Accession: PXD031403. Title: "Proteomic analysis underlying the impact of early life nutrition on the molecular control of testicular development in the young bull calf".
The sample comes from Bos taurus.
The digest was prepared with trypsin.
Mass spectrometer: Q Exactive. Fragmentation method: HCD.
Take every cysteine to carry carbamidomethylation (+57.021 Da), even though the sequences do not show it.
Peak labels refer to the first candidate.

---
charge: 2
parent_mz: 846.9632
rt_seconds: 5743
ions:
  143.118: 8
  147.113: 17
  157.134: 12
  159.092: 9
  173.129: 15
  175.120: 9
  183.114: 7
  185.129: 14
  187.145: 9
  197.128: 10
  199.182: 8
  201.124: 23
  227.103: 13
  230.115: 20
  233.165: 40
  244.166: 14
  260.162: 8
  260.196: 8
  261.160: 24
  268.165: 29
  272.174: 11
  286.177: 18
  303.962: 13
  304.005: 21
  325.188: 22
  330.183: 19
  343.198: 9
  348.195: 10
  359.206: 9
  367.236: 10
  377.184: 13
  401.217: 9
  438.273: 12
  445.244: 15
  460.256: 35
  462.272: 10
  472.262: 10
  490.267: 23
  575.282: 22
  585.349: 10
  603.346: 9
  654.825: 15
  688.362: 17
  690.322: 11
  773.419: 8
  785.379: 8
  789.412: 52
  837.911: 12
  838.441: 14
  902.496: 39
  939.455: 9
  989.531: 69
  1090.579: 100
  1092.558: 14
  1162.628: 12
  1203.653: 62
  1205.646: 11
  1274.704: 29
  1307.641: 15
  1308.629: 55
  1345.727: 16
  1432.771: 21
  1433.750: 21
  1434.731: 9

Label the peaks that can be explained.
175.12  y1+ +R
272.17  y2+ +P
359.21  y3+ +S
460.26  y4+ +T
575.28  y5+ +D
688.36  y6+ +L
789.41  y7+ +T
902.50  y8+ +L
989.53  y9+ +S
1090.58  y10+ +T
1203.65  y11+ +L
1274.70  y12+ +A
1345.73  y13+ +A
1432.77  y14+ +S
261.16  b2+ +LF
348.20  b3+ +S
490.27  b5+ +AA
603.35  b6+ +L
330.18  b3-H2O+
401.22  b4-H2O+
472.26  b5-H2O+
585.35  b6-H2O+
773.42  b8-H2O+
233.17  a2+
462.27  a5+
838.44  precursor-NH3++
157.13  AL-CO internal
173.13  SL-CO internal
183.11  SL-H2O internal
185.13  AL internal
201.12  SL internal
230.12  SAA internal
268.17  ALT-H2O internal
286.18  ALT internal
343.20  SAAL internal
377.18  FSAA internal

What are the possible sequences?
LFSAALTSLTLDTSPR, probability 99%

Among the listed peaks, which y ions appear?
y1, y2, y3, y4, y5, y6, y7, y8, y9, y10, y11, y12, y13 and y14.

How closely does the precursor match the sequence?
Using the theoretical m/z of 846.9620, one obtains an error of +1.4 ppm.

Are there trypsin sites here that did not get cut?
There are none.

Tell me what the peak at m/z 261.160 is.
m/z 261.160 represents b2+, namely the first 2 residues (LF), charge 1+.